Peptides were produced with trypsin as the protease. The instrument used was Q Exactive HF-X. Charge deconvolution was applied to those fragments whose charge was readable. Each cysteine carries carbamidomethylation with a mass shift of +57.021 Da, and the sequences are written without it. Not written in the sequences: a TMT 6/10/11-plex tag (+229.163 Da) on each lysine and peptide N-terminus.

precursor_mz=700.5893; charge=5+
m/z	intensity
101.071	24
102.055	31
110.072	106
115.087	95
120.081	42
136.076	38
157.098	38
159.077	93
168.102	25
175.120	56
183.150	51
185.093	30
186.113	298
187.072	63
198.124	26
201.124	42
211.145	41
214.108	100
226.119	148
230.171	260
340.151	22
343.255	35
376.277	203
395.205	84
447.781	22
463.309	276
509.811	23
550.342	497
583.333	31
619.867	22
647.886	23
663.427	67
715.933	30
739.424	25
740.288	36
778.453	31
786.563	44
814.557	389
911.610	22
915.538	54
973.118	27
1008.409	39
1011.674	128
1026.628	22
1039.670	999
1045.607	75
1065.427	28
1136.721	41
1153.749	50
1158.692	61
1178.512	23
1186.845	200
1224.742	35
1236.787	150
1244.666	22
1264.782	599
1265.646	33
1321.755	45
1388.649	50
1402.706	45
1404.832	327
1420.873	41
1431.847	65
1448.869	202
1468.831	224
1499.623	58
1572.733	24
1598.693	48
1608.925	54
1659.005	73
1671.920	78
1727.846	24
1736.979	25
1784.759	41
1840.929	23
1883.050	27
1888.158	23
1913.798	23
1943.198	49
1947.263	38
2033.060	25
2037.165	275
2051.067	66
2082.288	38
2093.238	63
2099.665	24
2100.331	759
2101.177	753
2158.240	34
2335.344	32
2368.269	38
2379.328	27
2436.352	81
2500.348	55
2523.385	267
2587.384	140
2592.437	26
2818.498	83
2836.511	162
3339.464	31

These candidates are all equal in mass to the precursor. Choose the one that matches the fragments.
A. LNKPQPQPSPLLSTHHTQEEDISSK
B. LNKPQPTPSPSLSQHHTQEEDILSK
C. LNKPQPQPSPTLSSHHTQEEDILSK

LNKPQPQPSPLLSTHHTQEEDISSK, candidate A.

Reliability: 99%
Assigned peaks: 1039.670 = b5 | 1264.782 = b7 | 550.342 = y3 | 814.557 = b3 | 463.309 = y2 | 230.171 = tag ion | 376.277 = y1 | 1448.869 = b9 | 2836.511 = b21 | 1236.787 = a7 | 1011.674 = a5 | 110.072 = immonium H | 2818.498 = b21-H2O | 1659.005 = b11 | 663.427 = y4 | 2051.067 = y16 | 1431.847 = b9-NH3 | 1402.706 = y10 | 786.563 = a3 | 1420.873 = a9 | 1136.721 = b6 | 343.255 = b1 | 1265.646 = y9 | 2335.344 = b17 | 102.055 = immonium E | 778.453 = y5 | 715.933 = b9-H2O 2+ | 2592.437 = b19 | 2033.060 = y16-H2O | 1727.846 = y13 | 101.071 = immonium Q | 1840.929 = y14 | 911.610 = b4